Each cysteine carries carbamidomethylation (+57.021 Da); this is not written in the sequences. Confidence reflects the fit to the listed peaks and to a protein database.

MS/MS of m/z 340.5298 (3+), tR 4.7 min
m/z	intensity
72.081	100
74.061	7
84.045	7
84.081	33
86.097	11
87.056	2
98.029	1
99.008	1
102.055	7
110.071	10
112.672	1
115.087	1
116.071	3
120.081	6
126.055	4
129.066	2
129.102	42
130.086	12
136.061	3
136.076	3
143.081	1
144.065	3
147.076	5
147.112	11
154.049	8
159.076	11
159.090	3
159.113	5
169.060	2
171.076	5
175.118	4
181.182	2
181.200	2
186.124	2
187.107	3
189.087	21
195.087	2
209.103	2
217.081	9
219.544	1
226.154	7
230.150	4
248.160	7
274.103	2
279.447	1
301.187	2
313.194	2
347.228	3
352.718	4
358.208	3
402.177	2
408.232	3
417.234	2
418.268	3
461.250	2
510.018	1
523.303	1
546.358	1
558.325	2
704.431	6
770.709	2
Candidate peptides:
- VSEGTKAVTK, probability 99%
Modified residues: none | Formula: C43H78N12O16 | Cleavages seen: 7 of 9 | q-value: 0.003 | Specificity: one end was not made by the enzyme | Order taken from the database: V1-S2, G4-T5
Identified fragments: 147.11 [y(1)] | 74.06 [y(1)²⁺] | 248.16 [y(2)] | 347.23 [y(3)] | 418.27 [y(4)] | 546.36 [y(5)] | 704.43 [y(7)] | 352.72 [y(7)²⁺] | 417.23 [y(8)²⁺] | 187.11 [b(2)] | 129.10 [y(1)-H2O] | 130.09 [y(1)-NH3] | 230.15 [y(2)-H2O] | 116.07 [y(2)-NH3²⁺] | 408.23 [y(8)-H2O²⁺] | 159.11 [a(2)] | 159.08 [internal GT] | 189.09 [internal SE-CO] | 217.08 [internal SE] | 274.10 [internal SEG] | 301.19 [internal TKA] | 358.21 [internal GTKA] | 72.08 [imm(V)] | 84.05 [imm(E-H2O)] | 84.08 [imm(K-NH3)] | 102.06 [imm(E)]

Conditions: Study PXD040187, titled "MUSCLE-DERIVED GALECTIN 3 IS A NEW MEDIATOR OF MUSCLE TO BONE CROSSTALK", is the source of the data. Species sampled: Mus musculus. The digesting enzyme was trypsin. Instrument: Q Exactive.